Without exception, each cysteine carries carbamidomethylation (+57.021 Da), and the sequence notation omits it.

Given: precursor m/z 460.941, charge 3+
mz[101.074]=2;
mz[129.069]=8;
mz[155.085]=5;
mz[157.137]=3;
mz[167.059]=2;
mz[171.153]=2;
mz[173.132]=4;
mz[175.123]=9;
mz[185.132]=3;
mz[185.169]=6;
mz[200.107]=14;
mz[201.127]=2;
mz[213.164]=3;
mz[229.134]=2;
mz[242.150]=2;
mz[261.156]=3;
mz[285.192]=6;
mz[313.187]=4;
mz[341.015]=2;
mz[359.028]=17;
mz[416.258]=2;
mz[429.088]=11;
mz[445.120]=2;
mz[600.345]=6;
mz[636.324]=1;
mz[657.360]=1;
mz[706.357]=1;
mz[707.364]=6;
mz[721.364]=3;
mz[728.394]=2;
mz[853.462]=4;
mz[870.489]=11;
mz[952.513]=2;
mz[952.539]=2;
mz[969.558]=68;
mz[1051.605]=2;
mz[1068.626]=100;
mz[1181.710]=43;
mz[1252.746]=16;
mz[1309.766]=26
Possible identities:
* AGALVVNRPQSLR	near certain
Formula: C59H105N21O17
Monoisotopic mass: 1379.7997 Da
Intensity explained: 72%
Species: Pseudomonas aeruginosa
Neutral mass: 1379.801 Da
Ions assigned:
* 242.150 = internal-GAL
* 285.192 = a4
* 313.187 = b4
* 600.345 = y5
* 853.462 = y7-NH3
* 870.489 = y7
* 952.539 = y8-NH3
* 969.558 = y8
* 1051.605 = y9-NH3
* 1068.626 = y9
* 1181.710 = y10
* 1252.746 = y11
* 1309.766 = y12

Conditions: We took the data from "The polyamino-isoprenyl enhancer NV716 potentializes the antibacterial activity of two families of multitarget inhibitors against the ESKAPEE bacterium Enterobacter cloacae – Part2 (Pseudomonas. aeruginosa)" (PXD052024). Species sampled: Pseudomonas aeruginosa BWHPSA046. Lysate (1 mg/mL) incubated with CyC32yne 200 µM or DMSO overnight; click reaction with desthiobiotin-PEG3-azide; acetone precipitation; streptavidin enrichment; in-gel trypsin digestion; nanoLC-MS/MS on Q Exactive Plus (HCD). Protease: trypsin. The instrument was Q Exactive Plus. Multiply charged fragments may be listed at their singly charged m/z, since the data were charge-deconvoluted.